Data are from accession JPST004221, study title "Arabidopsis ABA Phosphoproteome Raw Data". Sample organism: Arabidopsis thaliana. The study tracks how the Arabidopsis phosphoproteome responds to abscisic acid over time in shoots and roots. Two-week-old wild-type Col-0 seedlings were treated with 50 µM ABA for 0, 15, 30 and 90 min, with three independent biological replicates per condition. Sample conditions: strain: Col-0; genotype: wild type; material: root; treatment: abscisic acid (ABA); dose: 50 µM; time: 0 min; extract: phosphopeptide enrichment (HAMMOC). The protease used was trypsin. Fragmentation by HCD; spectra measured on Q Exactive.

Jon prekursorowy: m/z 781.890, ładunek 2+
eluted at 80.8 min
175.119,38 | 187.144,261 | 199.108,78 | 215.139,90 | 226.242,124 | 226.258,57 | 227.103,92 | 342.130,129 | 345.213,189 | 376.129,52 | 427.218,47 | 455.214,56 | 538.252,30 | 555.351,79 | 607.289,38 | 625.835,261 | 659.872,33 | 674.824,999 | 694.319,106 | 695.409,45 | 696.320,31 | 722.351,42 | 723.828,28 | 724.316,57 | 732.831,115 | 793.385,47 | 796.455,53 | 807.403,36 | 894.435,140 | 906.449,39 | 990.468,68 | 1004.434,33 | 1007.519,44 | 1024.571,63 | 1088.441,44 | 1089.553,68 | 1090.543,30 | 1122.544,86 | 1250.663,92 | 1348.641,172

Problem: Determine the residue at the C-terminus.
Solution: The residue is lysine (K).

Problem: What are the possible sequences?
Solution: TLPEDITAS(ph)PLPTK
Posterior probability: 99%

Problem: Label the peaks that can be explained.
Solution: 187.144 [a2], 199.108 [int. PT], 215.139 [b2], 227.103 [int. PE], 342.130 [int. PED], 345.213 [y3], 455.214 [int. LPED], 538.252 [b5-18], 555.351 [y5], 625.835 [y12-98^2], 674.824 [y12^2], 695.409 [y7-98], 722.351 [y6], 793.385 [y7], 796.455 [y8-98], 894.435 [y8], 1007.519 [y9], 1024.571 [y10-98], 1122.544 [y10], 1250.663 [y12-98], 1348.641 [y12]